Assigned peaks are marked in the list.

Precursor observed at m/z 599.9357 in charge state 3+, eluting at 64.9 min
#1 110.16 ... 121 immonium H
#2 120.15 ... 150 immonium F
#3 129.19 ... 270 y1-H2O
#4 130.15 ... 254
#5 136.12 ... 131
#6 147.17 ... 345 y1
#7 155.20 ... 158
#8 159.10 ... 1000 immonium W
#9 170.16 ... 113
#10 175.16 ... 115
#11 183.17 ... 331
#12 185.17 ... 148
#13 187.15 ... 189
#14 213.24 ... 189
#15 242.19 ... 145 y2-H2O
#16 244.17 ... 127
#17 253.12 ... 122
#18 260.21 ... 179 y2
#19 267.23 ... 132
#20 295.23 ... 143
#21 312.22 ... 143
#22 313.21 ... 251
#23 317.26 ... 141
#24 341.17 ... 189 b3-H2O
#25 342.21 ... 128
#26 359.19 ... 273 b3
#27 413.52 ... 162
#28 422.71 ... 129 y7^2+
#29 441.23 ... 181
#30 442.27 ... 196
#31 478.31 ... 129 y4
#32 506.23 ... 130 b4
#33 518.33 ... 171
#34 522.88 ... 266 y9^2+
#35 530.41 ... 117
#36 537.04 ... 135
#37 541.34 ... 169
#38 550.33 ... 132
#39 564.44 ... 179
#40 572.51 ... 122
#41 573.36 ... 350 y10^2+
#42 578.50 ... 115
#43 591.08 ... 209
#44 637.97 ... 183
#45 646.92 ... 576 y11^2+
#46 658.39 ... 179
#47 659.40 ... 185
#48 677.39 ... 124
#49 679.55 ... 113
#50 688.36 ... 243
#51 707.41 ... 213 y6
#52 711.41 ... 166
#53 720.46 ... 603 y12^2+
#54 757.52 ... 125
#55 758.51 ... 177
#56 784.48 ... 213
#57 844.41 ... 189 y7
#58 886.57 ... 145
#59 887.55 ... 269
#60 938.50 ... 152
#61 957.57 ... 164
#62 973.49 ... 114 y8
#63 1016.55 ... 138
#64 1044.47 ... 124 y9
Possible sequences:
1. DGWM[Oxidation]FTAEHTQSMLK (prob. 0.99)
PTMs: oxidation on M4 | Monoisotopic mass: 1796.7862 Da | Error: -0.5 ppm | Matched intensity: 43% | Precursor neutral mass: 1796.785 Da

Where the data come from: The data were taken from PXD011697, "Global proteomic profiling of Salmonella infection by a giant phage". Experimental condition: organism: Salmonella enterica serovar Typhimurium; material: cells; medium: M9CA medium with glucose. Cleavage enzyme: trypsin. The instrument used was Orbitrap Fusion Lumos. Low-resolution MS/MS; allow 0.5 m/z on fragment masses.